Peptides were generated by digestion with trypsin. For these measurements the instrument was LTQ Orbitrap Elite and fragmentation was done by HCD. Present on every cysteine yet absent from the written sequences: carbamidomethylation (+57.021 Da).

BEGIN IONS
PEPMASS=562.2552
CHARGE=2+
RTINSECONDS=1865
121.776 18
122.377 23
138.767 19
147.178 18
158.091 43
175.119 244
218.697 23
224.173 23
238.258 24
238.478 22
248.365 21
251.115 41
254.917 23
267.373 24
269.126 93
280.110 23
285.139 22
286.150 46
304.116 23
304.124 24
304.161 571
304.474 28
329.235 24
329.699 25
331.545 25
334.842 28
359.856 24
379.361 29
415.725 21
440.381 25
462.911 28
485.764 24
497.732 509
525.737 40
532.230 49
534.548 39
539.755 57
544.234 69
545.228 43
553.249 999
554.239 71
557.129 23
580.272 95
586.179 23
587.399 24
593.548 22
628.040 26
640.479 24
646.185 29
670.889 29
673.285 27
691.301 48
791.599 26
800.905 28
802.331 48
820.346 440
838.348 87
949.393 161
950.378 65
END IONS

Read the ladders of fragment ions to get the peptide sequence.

Given a precursor m/z of 562.2552 and a charge of 2+, the neutral mass equals 1122.496 Da.

Stepping through the y ions from the C-terminus, beginning from water plus a proton (19.018):
y1 175.119: +156.101 = R
y2 304.161: +129.042 = E
y4 580.272: +276.111 = a mass that would fit E + F
From the final y ion to the whole peptide (MH+): 543.23 = residues left unassigned

b ions in order from the N-terminus, measured from a proton (1.007):
b2 286.150: +285.143 = a mass that would fit E + R, or V + W
b4 544.234: +258.084 = possibly E + E
b5 691.301: +147.067 = F
b6 820.346: +129.045 = E
b7 949.393: +129.047 = E
From the final b ion to the full peptide (MH+, water subtracted): 156.10 = R

Partial sequence: <285.143><258.084>FEER.

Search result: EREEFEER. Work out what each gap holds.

285.143: ER, 285.144 by calculation
258.084: EE, 258.085 by calculation
The peptide's calculated mass is 1122.494 Da.

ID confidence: 99%
Peaks accounted for: 553.249 precursor-H2O++; 304.161 y2; 497.732 y7++; 820.346 b6; 175.119 y1; 949.393 b7; 580.272 y4; 269.126 b2-NH3; 544.234 b4; 691.301 b5; 802.331 b6-H2O; 286.150 b2; 158.091 y1-NH3